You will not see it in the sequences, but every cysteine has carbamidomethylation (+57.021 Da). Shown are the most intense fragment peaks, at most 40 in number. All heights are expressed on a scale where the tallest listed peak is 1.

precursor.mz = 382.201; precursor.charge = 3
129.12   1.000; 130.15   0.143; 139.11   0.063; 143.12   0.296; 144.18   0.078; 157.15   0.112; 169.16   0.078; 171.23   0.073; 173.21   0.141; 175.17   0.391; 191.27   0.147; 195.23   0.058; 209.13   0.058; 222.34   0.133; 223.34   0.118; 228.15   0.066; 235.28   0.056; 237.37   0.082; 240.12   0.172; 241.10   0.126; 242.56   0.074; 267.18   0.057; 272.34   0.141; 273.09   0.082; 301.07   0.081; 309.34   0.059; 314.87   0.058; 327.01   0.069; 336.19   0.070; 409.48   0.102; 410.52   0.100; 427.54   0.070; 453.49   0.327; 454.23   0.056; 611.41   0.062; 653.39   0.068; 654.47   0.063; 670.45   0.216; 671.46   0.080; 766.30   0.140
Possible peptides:
* HLKELAT[Phospho]PR, 0.90
Modifications: phosphorylation on T7 | Monoisotopic mass: 1143.5802 Da | Intensity explained: 21% | Cleavages seen: 4 of 8 | Order not shown by the fragments: H1-K3, E4-A6
Assignments:
  175.17 y1
  272.34 y2
  453.49 y3
  766.30 y6
  157.15 y1-H2O

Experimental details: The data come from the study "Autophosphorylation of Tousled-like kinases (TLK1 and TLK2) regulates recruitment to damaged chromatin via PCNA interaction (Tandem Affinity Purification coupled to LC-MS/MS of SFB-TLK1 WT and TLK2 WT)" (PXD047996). The sample originates from Homo sapiens. The study asks how Tousled-like kinases TLK1 and TLK2 are recruited to damaged chromatin. This dataset holds tandem affinity purification mass spectrometry of tagged wild-type TLK1 and TLK2 expressed in HEK293T cells to identify their interaction partners. Experimental condition: strain: HEK293T; material: cell lysate, soluble fraction; genotype: overexpression of SFB-tagged TLK1 wild type; treatment: bait SFB-TLK1; time: 24 hours after transfection; medium: DMEM with 10% fetal bovine serum; extract: tandem affinity purification (streptavidin, S-protein). Acquired on Orbitrap Fusion. Fragment m/z values are accurate only to about 0.5.